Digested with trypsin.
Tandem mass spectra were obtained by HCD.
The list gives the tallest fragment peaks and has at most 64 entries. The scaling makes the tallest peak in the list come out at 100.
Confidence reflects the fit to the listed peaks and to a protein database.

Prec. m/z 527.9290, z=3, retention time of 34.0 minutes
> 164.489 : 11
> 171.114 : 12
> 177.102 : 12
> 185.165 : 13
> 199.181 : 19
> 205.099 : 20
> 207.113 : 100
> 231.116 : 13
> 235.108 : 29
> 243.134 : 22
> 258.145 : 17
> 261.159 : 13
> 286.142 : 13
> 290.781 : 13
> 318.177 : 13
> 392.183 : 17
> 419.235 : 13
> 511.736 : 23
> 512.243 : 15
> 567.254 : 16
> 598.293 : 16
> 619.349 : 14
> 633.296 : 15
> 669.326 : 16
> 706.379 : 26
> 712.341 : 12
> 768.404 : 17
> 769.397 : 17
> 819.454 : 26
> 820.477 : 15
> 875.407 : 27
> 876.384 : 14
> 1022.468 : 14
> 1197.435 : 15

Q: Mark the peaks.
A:
  598.293 y_5+
  712.341 y_6+
  875.407 y_7+
  1022.468 y_8+
  511.736 y_8++
  205.099 b_2+
  318.177 b_3+
  567.254 y_9-H2O++
  177.102 a_2+

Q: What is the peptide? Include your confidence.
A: FGIIEFYNHENAK (0.99)

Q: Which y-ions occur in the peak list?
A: y5, y6, y7 and y8.

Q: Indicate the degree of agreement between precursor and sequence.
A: The m/z calculates to 527.9281, so the error is +1.8 ppm.

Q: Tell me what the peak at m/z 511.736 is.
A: The identity of the m/z 511.736 peak is y_8++: the last 8 residues (FYNHENAK), charge 2+.

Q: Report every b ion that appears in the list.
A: b2 and b3.